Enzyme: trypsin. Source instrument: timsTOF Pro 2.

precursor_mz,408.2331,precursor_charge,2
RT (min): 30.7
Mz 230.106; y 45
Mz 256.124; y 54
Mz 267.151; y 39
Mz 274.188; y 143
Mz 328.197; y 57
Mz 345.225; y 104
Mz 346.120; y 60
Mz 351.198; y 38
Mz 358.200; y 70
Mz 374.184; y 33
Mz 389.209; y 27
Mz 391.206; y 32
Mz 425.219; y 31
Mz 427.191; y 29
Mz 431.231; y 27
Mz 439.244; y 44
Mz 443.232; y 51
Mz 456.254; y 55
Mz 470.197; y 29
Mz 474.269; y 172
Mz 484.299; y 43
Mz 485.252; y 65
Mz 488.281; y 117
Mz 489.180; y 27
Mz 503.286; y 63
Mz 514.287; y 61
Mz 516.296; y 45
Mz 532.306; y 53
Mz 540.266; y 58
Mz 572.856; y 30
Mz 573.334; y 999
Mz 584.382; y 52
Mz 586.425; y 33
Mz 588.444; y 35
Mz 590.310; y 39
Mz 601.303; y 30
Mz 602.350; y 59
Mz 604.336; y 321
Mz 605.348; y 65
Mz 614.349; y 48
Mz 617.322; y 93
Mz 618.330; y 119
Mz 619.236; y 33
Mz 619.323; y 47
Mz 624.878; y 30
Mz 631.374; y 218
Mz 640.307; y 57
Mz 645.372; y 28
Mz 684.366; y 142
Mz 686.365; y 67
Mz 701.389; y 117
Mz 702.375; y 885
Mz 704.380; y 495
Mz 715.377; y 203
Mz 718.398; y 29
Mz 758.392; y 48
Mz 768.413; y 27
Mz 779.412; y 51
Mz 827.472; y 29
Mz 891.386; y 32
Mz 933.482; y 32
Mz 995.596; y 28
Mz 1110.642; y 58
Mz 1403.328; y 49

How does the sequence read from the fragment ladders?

The precursor at m/z 408.2331, charge 2+, has a neutral mass of 814.452 Da.

y ladder (C-terminus first), start = water + proton (19.018):
y2 274.188: +255.170 = tentatively R + V, order unknown
y3 345.225: +71.037 = A
y4 474.269: +129.044 = E
y5 573.334: +99.065 = V
y6 702.375: +129.041 = E
Step from the last y ion to MH+: 113.08 = L/I

From these steps alone: LEVEA{255.170}. I and L are not distinguished.

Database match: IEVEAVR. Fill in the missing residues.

255.170: VR, 255.170 by calculation
Whole peptide: calculated 814.455 Da, measured 814.452.

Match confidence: 99%
Annotation: y(2) (274.188) | y(3) (345.225) | y(4) (474.269) | y(5) (573.334) | y(6) (702.375) | y(3)-NH3 (328.197) | y(4)-H2O (456.254) | y(6)-H2O (684.366)